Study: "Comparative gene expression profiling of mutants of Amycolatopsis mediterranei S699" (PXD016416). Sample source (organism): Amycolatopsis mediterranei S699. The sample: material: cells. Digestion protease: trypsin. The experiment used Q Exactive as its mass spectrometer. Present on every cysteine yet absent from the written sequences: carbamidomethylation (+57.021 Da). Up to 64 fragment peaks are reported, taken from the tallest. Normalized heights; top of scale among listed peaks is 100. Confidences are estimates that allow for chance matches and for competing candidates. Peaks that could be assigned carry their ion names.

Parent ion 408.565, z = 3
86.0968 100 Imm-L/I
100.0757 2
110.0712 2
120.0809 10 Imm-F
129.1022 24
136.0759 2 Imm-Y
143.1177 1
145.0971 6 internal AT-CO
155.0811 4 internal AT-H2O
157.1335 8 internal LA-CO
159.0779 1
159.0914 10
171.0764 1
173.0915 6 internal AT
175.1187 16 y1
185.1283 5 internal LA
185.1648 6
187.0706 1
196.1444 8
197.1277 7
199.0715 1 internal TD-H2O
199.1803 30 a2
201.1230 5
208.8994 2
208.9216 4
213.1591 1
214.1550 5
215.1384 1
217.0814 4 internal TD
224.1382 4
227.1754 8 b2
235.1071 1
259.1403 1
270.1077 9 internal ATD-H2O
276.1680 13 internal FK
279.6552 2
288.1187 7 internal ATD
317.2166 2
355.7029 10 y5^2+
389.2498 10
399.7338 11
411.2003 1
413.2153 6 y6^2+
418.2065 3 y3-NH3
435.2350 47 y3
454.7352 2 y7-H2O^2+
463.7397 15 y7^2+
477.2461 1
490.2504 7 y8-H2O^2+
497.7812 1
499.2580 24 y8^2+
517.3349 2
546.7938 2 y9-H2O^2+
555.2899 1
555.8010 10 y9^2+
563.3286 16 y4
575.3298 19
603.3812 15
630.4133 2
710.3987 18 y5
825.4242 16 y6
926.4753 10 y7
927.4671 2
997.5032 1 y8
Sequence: LLATDFKPYR (0.99)
Mods: none | Chemical formula: C58H90N14O15 | Calculated mass: 1222.6710 Da | Share of listed intensity explained: 73% | Cleavages seen: 8 of 9 | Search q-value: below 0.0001 | Precursor neutral mass: 1222.673 Da | Order taken from the database: P8-Y9